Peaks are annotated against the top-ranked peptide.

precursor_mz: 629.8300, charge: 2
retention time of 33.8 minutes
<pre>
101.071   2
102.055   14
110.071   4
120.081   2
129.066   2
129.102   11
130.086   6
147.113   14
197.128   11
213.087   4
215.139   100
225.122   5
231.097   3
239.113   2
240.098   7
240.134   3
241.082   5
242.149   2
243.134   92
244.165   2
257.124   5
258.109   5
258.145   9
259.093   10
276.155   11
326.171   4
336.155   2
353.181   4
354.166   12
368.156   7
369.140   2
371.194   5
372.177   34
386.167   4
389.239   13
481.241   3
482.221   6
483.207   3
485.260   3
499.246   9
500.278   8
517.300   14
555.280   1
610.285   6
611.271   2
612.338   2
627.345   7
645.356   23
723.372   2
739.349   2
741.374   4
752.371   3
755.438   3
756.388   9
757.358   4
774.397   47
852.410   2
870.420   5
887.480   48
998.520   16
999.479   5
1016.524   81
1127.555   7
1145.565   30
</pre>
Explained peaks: 147.11 is y1 +K | 276.16 is y2 +E | 389.24 is y3 +L | 517.30 is y4 +Q | 645.36 is y5 +Q | 774.40 is y6 +E | 887.48 is y7 +L | 1016.52 is y8 +E | 1145.57 is y9 +E | 243.13 is b2 +IE | 372.18 is b3 +E | 485.26 is b4 +L | 870.42 is b7 +EQQ | 129.10 is y1-H2O | 130.09 is y1-NH3 | 258.15 is y2-H2O | 627.35 is y5-H2O | 756.39 is y6-H2O | 998.52 is y8-H2O | 1127.56 is y9-H2O | 225.12 is b2-H2O | 354.17 is b3-H2O | 852.41 is b7-H2O | 215.14 is a2 | 231.10 is int. EE-CO | 240.10 is int. EQ-H2O | 241.08 is int. EE-H2O | 242.15 is int. QL | 257.12 is int. QQ | 258.11 is int. EQ | 259.09 is int. EE | 353.18 is int. LEQ-H2O | 368.16 is int. EQQ-H2O | 371.19 is int. LEQ | 386.17 is int. EQQ | 101.07 is Imm-Q | 102.06 is Imm-E
Peptide: IEELEQQLEK
Reliability: 99%
Precursor mass error: +0.2 ppm
Share of listed intensity explained: 87%
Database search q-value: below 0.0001
Taxon: Sordaria macrospora
Neutral mass: 1257.645 Da
Stretches of unproven order: none

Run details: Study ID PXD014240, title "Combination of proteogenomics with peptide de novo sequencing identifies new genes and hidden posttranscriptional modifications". The sample derives from Sordaria macrospora. Sample conditions: strain: R19027 (wild type); genotype: wild type; genome: PRJNA391581; material: mycelium; time: 7 days; medium: BMM liquid medium; method: trypsin digestion, pH 8. Protein digestion was performed with trypsin.